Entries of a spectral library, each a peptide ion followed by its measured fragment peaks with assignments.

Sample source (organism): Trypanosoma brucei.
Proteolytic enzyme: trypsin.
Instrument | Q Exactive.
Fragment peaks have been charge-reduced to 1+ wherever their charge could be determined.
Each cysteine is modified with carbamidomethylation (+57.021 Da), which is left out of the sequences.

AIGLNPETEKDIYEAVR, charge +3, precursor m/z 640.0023
#1 102.055=5 Imm-E
#2 110.072=2
#3 120.081=17
#4 129.103=17
#5 130.086=2
#6 136.076=4 Imm-Y
#7 143.118=10 IG-CO internal
#8 147.113=6
#9 157.134=79 a2
#10 169.097=4
#11 171.113=8 IG internal
#12 173.128=3
#13 175.119=10 y1
#14 183.113=3
#15 185.129=18 b2
#16 185.165=2
#17 199.108=3 PE-CO internal
#18 201.124=20 DI-CO internal
#19 212.103=3 NP internal
#20 215.139=1
#21 223.107=3
#22 227.103=4 PE internal
#23 228.135=2 LN internal
#24 229.118=9 DI internal
#25 240.134=3 EK-H2O internal
#26 242.150=10 b3
#27 246.181=3
#28 258.145=3 EK internal
#29 270.109=2
#30 283.140=4
#31 285.157=6 GLN internal
#32 324.120=2
#33 327.240=4
#34 328.150=3 PET internal
#35 341.146=2 NPE internal
#36 341.183=2
#37 345.225=6 y3
#38 369.177=2
#39 424.255=2
#40 457.192=3 PETE internal
#41 474.270=5 y4
#42 577.321=3
#43 585.284=1 PETEK internal
#44 637.330=15 y5
#45 676.835=3 y11(2+)
#46 750.413=11 y6
#47 773.393=3 y13-H2O(2+)
#48 797.468=3
#49 838.925=2 y14(2+)
#50 858.933=2 y15-NH3(2+)
#51 865.441=16 y7
#52 925.504=1
#53 958.521=3
#54 993.526=10 y8
#55 1122.586=6 y9
#56 1123.570=3
#57 1223.624=24 y10
#58 1352.649=1 y11
#59 1431.707=10 y12-H2O
#60 1449.722=100 y12
#61 1449.736=5
#62 1546.741=9 y13-NH3
#63 1563.768=32 y13
#64 1733.870=73 y15
Probability: 99%

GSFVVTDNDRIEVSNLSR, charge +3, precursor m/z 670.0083
#1 110.072=2
#2 120.081=35 Imm-F
#3 129.103=3
#4 130.066=1
#5 136.076=2
#6 145.061=1 b2
#7 147.113=1
#8 159.092=4
#9 171.150=2 VV-CO internal
#10 175.119=5 y1
#11 185.165=1
#12 199.145=1 VV internal
#13 201.124=2 VT internal
#14 203.103=1
#15 213.160=2
#16 219.150=6 FV-CO internal
#17 231.098=4
#18 247.145=2 FV internal
#19 274.119=21 b3-H2O
#20 292.130=10 b3
#21 345.192=1
#22 363.203=4 a4
#23 365.223=2
#24 373.187=2 b4-H2O
#25 391.199=6 b4
#26 462.272=1
#27 576.310=4 y5
#28 675.381=3 y6
#29 677.290=1
#30 682.316=3
#31 737.869=1
#32 795.402=3
#33 804.422=3 y7
#34 832.434=2
#35 908.479=1
#36 933.480=1
#37 943.451=1
#38 995.517=4
#39 1073.608=9 y9
#40 1188.633=1 y10
#41 1285.664=1 y11-NH3
#42 1302.679=18 y11
#43 1417.706=12 y12
#44 1500.742=3 y13-H2O
#45 1502.726=1 b14-NH3
#46 1518.753=60 y13
#47 1575.792=1
#48 1599.806=10 y14-H2O
#49 1617.822=100 y14
#50 1698.876=2 y15-H2O
#51 1716.890=37 y15
#52 1863.964=4 y16
#53 1990.004=2
Probability: 99%

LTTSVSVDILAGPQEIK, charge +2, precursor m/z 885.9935
#1 101.071=7 Imm-Q
#2 110.072=9
#3 120.081=24
#4 129.103=20 y1-H2O
#5 130.087=8 y1-NH3
#6 136.076=19
#7 143.118=15
#8 147.113=16 y1
#9 171.113=7
#10 173.129=14
#11 175.120=22
#12 183.113=15
#13 183.150=11
#14 185.092=8
#15 187.145=12 a2
#16 197.129=15 b2-H2O
#17 199.181=9
#18 201.124=23
#19 211.145=8
#20 215.140=18 b2
#21 226.118=10 AGP internal
#22 227.176=6
#23 244.129=7
#24 260.198=12 y2
#25 270.146=10
#26 272.125=30
#27 282.182=18
#28 298.175=17 b3-H2O
#29 325.188=7
#30 339.203=6 LAGP internal
#31 343.198=10
#32 355.161=11 PQE internal
#33 367.198=8
#34 371.193=13 QEI internal
#35 385.209=25 b4-H2O
#36 454.229=20
#37 466.269=14
#38 484.278=12 b5-H2O
#39 514.374=11
#40 535.288=8
#41 553.305=17
#42 567.312=8
#43 614.354=19 y5
#44 671.374=64 y6
#45 742.415=49 y7
#46 830.475=6
#47 855.500=38 y8
#48 931.532=12
#49 933.497=8
#50 968.571=11 y9
#51 1015.543=12
#52 1032.572=10
#53 1071.569=9
#54 1083.610=44 y10
#55 1089.593=100
#56 1145.591=10
#57 1164.627=8
#58 1182.687=11 y11
#59 1202.675=69
#60 1264.629=33
#61 1269.708=74 y12
#62 1317.622=10
#63 1368.765=6 y13
#64 1473.793=23
Probability: 99%

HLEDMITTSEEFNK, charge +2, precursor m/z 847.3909
#1 101.072=6
#2 102.055=4 Imm-E
#3 110.072=57 Imm-H
#4 120.081=21 Imm-F
#5 126.055=5
#6 129.103=41 y1-H2O
#7 130.087=4 y1-NH3
#8 136.076=23
#9 138.055=10
#10 138.066=4
#11 143.118=4
#12 147.113=22 y1
#13 159.092=4
#14 163.060=4
#15 168.066=4
#16 169.097=4
#17 171.113=4
#18 175.119=26
#19 178.135=5
#20 187.108=4
#21 199.108=7
#22 201.125=4
#23 204.087=5
#24 223.156=42 a2
#25 226.119=12
#26 228.135=4
#27 234.145=4
#28 244.094=4
#29 251.151=44 b2
#30 260.109=3
#31 261.156=14 y2
#32 310.159=24
#33 362.184=6 b3-H2O
#34 380.192=4 b3
#35 408.225=6 y3
#36 457.256=3
#37 495.218=15 b4
#38 560.280=5
#39 626.261=6 b5
#40 670.850=4
#41 674.484=15
#42 693.767=11
#43 723.827=4
#44 728.891=6
#45 739.350=13 b6
#46 757.411=5
#47 785.379=30
#48 785.869=6
#49 814.399=13
#50 814.889=5
#51 822.399=8
#52 823.371=3
#53 838.417=4
#54 838.890=4 p-NH3(2+)
#55 841.068=4
#56 852.479=17
#57 920.396=5
#58 955.433=5 y8
#59 1068.523=5 y9
#60 1286.549=5 b11
#61 1443.621=23 y12
#62 1693.765=61 p
#63 1866.915=100
#64 1967.954=19
Probability: 99%